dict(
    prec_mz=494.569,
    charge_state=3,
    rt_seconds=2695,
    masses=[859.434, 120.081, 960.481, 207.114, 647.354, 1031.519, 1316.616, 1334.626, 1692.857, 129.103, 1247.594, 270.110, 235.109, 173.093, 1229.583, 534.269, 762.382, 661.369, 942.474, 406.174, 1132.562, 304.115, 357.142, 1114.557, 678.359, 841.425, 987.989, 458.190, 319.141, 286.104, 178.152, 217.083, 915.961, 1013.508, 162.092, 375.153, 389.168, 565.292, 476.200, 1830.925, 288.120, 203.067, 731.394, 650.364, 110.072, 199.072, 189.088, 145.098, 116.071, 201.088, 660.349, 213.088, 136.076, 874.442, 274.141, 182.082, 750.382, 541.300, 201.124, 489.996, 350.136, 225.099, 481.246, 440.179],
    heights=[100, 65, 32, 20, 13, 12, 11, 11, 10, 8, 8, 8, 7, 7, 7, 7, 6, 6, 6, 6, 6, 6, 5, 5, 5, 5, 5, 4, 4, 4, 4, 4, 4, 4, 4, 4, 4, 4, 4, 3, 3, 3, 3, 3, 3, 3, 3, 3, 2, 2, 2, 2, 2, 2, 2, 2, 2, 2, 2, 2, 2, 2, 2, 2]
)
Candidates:
* FSDTATPDIKSHY | 0.99
Modifications: none; Elemental formula: C66H96N16O23; Intensity explained: 83%; Backbone bonds with an ion: 12 of 12; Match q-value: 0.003; Precursor neutral mass: 1480.685 Da
Annotated peaks: y1 182.082, y2 319.141, y3 406.174, y4 534.269, y5 647.354, y6 762.382, y7 859.434, y8 960.481, y9 1031.519, y10 1132.562, y11 1247.594, y12 1334.626, b2 235.109, b3 350.136, y7-H2O 841.425, y8-H2O 942.474, y9-H2O 1013.508, y10-H2O 1114.557, y11-H2O 1229.583, y12-H2O 1316.616, a2 207.114, int TA-CO 145.098, int TA 173.093, int DT-CO 189.088, int DT-H2O 199.072, int SD 203.067, int PD 213.088, int DT 217.083, int SH 225.099, int DTA-H2O 270.110, int TAT 274.141, int SDT-H2O 286.104, int DTA 288.120, int SDT 304.115, int SDTA 375.153, int DTAT 389.168, int PDIKS 541.300, int PDIKSH 678.359, immonium H 110.072, immonium F 120.081, immonium Y 136.076

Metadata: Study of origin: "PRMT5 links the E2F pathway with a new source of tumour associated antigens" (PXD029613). The sample derives from Homo sapiens. Experimental condition: strain: HCT116; material: colon cancer cells. No protease digestion was performed before the peptides were measured. Instrument used: Orbitrap Fusion Lumos.